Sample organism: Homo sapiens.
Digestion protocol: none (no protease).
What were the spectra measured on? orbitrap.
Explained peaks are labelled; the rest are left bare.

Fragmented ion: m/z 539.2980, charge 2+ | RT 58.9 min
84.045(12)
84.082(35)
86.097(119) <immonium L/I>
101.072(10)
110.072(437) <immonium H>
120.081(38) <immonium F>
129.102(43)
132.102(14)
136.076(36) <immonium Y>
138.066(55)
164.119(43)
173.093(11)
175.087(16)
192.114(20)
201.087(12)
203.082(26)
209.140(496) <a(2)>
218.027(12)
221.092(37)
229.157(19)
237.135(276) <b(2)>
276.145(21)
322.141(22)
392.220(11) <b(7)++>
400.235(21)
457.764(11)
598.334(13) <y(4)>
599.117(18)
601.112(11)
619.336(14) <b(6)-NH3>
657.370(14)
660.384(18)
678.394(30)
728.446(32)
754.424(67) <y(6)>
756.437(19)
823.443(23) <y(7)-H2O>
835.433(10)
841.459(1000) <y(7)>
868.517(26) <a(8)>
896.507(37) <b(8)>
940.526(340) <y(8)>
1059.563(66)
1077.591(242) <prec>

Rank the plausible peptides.
* HVSGVRFLY [high, 99%]

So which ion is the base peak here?
m/z 841.459 is assigned as y(7), that is, the last 7 residues (SGVRFLY), charge 1+.

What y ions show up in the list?
y4, y6, y7 and y8.

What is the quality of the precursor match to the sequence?
Theoretical m/z = 539.2956, thus error = +4.4 ppm.

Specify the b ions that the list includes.
b2, b7 and b8.